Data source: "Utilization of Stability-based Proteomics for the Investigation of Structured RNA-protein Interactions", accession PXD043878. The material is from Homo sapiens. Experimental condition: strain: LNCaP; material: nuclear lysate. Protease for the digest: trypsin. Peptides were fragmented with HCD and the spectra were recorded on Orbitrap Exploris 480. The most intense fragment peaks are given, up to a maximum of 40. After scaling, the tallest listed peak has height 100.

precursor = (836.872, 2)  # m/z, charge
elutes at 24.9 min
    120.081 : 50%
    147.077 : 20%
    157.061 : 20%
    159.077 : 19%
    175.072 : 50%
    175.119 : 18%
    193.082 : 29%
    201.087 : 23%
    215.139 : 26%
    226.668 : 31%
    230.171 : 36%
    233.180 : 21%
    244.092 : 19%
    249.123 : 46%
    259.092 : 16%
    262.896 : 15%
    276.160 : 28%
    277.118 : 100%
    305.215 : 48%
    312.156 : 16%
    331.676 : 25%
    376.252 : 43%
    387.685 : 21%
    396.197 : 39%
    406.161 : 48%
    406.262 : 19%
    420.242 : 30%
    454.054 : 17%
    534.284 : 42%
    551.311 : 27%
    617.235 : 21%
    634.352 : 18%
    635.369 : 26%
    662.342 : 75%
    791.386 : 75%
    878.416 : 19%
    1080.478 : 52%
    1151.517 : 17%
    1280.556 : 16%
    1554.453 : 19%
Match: [TMTpro]-DNQESSDAELSSS [0.99]
Modified residues: a TMTpro tag on the N-terminus | Molecular formula: C59[13C]7H106N16[15N]2O32 | Calculated mass: 1671.7396 Da | Matched intensity: 37% | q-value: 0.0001 | From protein: Chromosome alignment-maintaining phosphoprotein 1 (CHAMP1, Q96JM3) | Species: Homo sapiens | Measured neutral mass: 1671.729 Da | Residues the ladder does not order: S6-D7, L10-S11
Fragment matches:
193.082 → y2
420.242 → b1
534.284 → b2
662.342 → b3
791.386 → b4
878.416 → b5
1080.478 → b7
1151.517 → b8
1280.556 → b9
175.072 → y2-H2O
634.352 → a3
305.215 → tag ion